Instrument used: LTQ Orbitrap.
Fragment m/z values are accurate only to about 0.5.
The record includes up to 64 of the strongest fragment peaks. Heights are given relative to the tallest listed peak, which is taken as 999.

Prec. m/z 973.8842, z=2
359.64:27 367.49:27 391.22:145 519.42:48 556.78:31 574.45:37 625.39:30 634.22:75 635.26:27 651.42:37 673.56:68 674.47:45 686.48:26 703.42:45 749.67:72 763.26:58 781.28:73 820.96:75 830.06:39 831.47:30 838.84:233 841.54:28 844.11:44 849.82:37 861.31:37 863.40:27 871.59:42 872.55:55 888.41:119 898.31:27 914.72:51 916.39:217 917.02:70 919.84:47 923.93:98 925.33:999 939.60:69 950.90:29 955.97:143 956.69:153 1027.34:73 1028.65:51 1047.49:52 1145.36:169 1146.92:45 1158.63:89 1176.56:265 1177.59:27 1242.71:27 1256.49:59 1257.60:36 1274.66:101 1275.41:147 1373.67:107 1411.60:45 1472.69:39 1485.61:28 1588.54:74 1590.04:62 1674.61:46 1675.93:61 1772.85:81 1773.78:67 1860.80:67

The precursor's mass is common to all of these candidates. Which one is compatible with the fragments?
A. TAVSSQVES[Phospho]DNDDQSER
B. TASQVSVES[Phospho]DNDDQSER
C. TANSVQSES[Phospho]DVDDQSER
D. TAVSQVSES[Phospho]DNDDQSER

Answer: A
Matches (b and y ions) = 14 for A, 12 for B, 6 for C and 12 for D.

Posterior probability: 99%
Assignments: 925.33: p-H3PO4(2+); 1176.56: y10-H3PO4; 1145.36: y9; 391.22: y3; 1373.67: y11; 1274.66: y10; 1772.85: b16; 749.67: y6; 673.56: b7; 1773.78: b16 isotope; 1675.93: y14; 1256.49: y10-H2O; 1047.49: y9-H3PO4; 519.42: y4; 1411.60: b13-NH3; 871.59: b9-H3PO4; 574.45: b6; 863.40: y7; 1177.59: y10-H3PO4 isotope